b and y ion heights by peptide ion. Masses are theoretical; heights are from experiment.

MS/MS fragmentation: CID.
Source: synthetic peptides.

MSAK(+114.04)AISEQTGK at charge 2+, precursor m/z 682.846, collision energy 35
204.134 [300] "y2"; 290.117 [200] "b3"; 305.182 [1000] "y3"; 433.241 [900] "y4"; 532.255 [3401] "b4"; 538.291 [2900] "y9++"
562.283 [1700] "y5"; 573.809 [5800] "y10++"; 581.282 [100] "b10++"; 603.292 [2700] "b5"; 609.793 [100] "b11++"; 617.325 [1800] "y11++"
649.315 [9999] "y6"; 716.376 [4699] "b6"; 762.399 [5497] "y7"; 803.408 [1000] "b7"; 833.436 [9198] "y8"; 932.451 [800] "b8"
1060.509 [900] "b9"; 1075.574 [900] "y9"; 1146.611 [400] "y10"; 1161.557 [900] "b10"; 1218.578 [400] "b11"; 1233.643 [200] "y11"

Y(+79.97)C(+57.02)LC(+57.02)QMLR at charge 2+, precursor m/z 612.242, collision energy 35
175.119 [600] "y1"; 288.203 [2199] "y2"; 404.068 [4699] "b2"; 410.712 [400] "y6++"; 419.243 [3798] "y3"; 490.727 [1400] "y7++"
517.152 [3200] "b3"; 547.302 [5497] "y4"; 677.182 [1800] "b4"; 707.333 [9999] "y5"; 805.241 [1400] "b5"; 820.417 [9198] "y6"
936.281 [1899] "b6"; 980.447 [300] "y7"; 1049.365 [4899] "b7"

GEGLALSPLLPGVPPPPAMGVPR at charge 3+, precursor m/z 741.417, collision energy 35
357.177 [100] "b4"; 412.726 [600] "y8++"; 461.252 [500] "y9++"; 509.779 [9999] "y10++"; 541.298 [500] "b6"; 559.302 [100] "y5"
628.330 [700] "b7"; 630.339 [100] "y6"; 636.350 [800] "y13++"; 692.892 [400] "y14++"; 725.383 [600] "b8"; 727.392 [400] "y7"
797.961 [400] "y16++"; 824.445 [300] "y8"; 838.467 [100] "b9"; 841.477 [400] "y17++"; 921.497 [300] "y9"; 933.537 [100] "y19++"
951.551 [600] "b10"; 990.079 [1100] "y20++"; 1018.550 [1899] "y10"; 1048.604 [100] "b11"; 1105.625 [300] "b12"; 1204.694 [3100] "b13"

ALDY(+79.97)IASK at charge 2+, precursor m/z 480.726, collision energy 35
147.113 [300] "y1"; 185.128 [1999] "b2"; 234.145 [900] "y2"; 300.155 [400] "b3"; 305.182 [300] "y3"; 388.665 [200] "y6++"
418.266 [500] "y4"; 445.207 [1100] "y7++"; 543.185 [400] "b4"; 656.269 [200] "b5"; 661.296 [800] "y5"; 727.306 [600] "b6"
776.323 [9999] "y6"; 814.338 [600] "b7"; 889.407 [100] "y7"